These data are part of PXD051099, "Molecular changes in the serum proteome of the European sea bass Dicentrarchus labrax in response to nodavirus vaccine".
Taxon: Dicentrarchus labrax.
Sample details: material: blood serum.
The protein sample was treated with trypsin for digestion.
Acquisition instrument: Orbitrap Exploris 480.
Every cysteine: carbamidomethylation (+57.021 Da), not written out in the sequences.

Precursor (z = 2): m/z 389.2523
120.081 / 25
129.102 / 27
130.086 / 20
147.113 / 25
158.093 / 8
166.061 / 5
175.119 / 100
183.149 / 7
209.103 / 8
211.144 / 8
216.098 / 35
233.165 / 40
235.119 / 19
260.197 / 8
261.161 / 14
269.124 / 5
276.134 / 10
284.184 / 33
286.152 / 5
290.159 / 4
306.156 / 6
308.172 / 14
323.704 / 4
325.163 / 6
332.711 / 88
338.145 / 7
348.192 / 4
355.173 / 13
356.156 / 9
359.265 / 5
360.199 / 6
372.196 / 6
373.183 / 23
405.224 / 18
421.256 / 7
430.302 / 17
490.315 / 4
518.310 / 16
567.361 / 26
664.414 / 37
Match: IPHAVIK (confident)
Modified residues: none
Formula: C37H64N10O8
Precursor error: -1.0 ppm
Share of listed intensity explained: 55%
Protein match: Sushi domain-containing protein (LOC127362481, A0A8P4GD71)
Residues: 155-161
Protein's organism: Dicentrarchus labrax
Neutral mass: 776.490 Da
Marked peaks:
147.113  y1
260.197  y2
359.265  y3
430.302  y4
567.361  y5
284.184  y5^2
664.414  y6
332.711  y6^2
211.144  b2
518.310  b5
129.102  y1-H2O
130.086  y1-NH3
183.149  a2
490.315  a5
209.103  internal-HA
235.119  internal-PH
306.156  internal-PHA
308.172  internal-HAV
405.224  internal-PHAV
421.256  internal-HAVI